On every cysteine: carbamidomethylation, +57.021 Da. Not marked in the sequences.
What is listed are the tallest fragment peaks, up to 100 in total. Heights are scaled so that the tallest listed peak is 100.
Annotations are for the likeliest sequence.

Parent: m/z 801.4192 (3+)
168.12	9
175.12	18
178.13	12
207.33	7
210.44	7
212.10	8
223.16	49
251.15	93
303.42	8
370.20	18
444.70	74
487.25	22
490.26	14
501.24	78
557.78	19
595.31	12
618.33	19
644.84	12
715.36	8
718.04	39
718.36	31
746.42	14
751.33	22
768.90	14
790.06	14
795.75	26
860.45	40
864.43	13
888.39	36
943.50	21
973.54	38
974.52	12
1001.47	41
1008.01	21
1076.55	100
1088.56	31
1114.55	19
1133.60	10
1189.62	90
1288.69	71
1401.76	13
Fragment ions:
* 175.12 = y1
* 490.26 = y4
* 618.33 = y5
* 746.42 = y6
* 860.45 = y7
* 973.54 = y8
* 1088.56 = y9
* 1189.62 = y10
* 595.31 = y10++
* 1288.69 = y11
* 644.84 = y11++
* 1401.76 = y12
* 943.50 = y17++
* 1008.01 = y18++
* 1076.55 = y19++
* 718.04 = y19+++
* 251.15 = b2
* 888.39 = b8
* 444.70 = b8++
* 1001.47 = b9
* 501.24 = b9++
* 1114.55 = b10
* 557.78 = b10++
* 715.36 = b13++
* 370.20 = b3-H2O
* 223.16 = a2
* 795.75 = parent-NH3+++
Rank 1: HLHEEGANLIVTDINKQSVER (99%)
Mods: none | Calculated mass: 2401.2350 Da | Precursor mass error: +0.3 ppm | Backbone bonds with an ion: 14 of 20 | Organism: Bacillus atrophaeus | Stretches of unproven order: H1-L2, E5-N8, S18-E20

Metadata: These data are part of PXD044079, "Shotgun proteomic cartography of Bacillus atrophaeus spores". Source species: Bacillus atrophaeus ATCC 9372. Recorded for this sample: strain: ATCC 9372; material: spores; extract: SDS-PAGE single band, trypsin digest. enzyme=trypsin. Spectra were acquired on Q Exactive HF.